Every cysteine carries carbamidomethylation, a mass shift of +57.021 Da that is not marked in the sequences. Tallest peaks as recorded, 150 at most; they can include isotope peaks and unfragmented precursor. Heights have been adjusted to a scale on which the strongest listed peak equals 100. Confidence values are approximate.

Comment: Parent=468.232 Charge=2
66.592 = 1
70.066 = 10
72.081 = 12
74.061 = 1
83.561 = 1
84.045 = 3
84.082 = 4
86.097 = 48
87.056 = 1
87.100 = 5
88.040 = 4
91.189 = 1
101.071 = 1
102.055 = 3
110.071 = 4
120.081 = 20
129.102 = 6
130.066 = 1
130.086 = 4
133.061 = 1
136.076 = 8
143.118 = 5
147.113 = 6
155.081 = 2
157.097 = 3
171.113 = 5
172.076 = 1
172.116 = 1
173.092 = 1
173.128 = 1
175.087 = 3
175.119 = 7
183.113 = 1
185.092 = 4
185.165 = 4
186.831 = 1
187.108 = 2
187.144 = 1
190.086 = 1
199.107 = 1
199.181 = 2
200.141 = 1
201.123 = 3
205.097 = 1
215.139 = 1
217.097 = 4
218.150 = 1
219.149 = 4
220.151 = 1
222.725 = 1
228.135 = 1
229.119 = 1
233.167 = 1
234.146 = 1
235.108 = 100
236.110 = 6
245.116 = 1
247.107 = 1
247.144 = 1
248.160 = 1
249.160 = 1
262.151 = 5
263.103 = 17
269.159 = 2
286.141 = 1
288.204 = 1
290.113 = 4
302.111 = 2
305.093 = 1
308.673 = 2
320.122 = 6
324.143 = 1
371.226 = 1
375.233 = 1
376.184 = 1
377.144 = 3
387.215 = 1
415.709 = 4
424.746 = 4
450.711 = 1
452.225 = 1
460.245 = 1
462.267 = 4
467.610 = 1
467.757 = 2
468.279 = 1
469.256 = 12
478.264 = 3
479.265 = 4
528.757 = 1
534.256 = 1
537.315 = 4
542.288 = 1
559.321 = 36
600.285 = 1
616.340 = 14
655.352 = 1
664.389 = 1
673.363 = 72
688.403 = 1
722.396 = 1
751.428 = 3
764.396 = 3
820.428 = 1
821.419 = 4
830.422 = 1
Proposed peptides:
* DFGGPSLSR - 0.99
Chemical formula: C40H62N12O14 | Calculated monoisotopic mass: 934.4508 Da | Bond coverage: 8 of 8 | Residues the ladder does not order: none
Explained peaks:
Imm-P 70.066
Imm-L/I 86.097
Imm-L/I 13C 87.100
a1 88.040
Imm-F 120.081
internal GP 155.081
internal PS-CO 157.097
internal SL-CO 173.128
y1 175.119
internal SL-H2O 183.113
internal PS 185.092
internal SL 201.123
internal FG 205.097
a2 235.108
a2 13C 236.110
y2 262.151
b2 263.103
b3-H2O 302.111
y6(2+) 308.673
b3 320.122
y3 375.233
b4 377.144
y4 462.267
y5-NH3 542.288
y5 559.321
y6 616.340
y7-H2O 655.352
y7 673.363
y8 820.428

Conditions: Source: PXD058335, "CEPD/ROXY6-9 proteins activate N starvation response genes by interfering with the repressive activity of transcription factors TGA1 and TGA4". This sample is of Arabidopsis thaliana origin. Sample details: strain: Col-0; material: root; treatment: biotin 150 µM, 1 h; extract: streptavidin pull-down of biotinylated proteins. Proteins were subjected to digestion with trypsin. Instrument used: Q Exactive HF. Fragment peaks have been charge-reduced to 1+ wherever their charge could be determined.